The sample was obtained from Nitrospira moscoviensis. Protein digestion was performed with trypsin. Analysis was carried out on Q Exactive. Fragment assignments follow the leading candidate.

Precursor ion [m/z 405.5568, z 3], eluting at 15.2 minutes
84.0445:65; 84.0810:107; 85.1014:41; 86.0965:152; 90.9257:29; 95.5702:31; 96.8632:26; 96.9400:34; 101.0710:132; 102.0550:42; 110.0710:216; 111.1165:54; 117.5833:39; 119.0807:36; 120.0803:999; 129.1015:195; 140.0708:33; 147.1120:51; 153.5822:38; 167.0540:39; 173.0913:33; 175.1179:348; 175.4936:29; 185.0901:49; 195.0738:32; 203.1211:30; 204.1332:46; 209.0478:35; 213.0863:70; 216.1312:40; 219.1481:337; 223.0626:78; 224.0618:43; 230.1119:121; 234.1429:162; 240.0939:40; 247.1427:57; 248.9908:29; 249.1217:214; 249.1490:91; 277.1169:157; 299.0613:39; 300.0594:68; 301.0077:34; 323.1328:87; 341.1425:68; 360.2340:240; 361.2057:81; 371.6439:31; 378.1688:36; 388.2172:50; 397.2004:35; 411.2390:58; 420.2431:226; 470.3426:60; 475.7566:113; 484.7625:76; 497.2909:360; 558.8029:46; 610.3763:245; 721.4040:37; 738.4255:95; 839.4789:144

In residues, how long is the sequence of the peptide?
10 residues.

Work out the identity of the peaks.
120.0803 -> immonium F; 497.2909 -> y4; 175.1179 -> y1; 219.1481 -> a2; 610.3763 -> y5; 360.2340 -> y3; 420.2431 -> y7^2+; 110.0710 -> immonium H; 249.1217 -> internal FE-28; 277.1169 -> internal FE; 86.0965 -> immonium L/I; 839.4789 -> y7; 101.0710 -> immonium Q; 230.1119 -> internal TQ; 475.7566 -> y8-18^2+; 84.0810 -> immonium K-17; 738.4255 -> y6; 249.1490 -> y4^2+; 361.2057 -> y6-17^2+; 484.7625 -> y8^2+; 84.0445 -> immonium E-18; 411.2390 -> y7-18^2+; 247.1427 -> b2; 102.0550 -> immonium E; 721.4040 -> y6-17

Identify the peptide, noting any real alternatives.
VFETQIHGKR
Match confidence: 0.99
Alternatives: -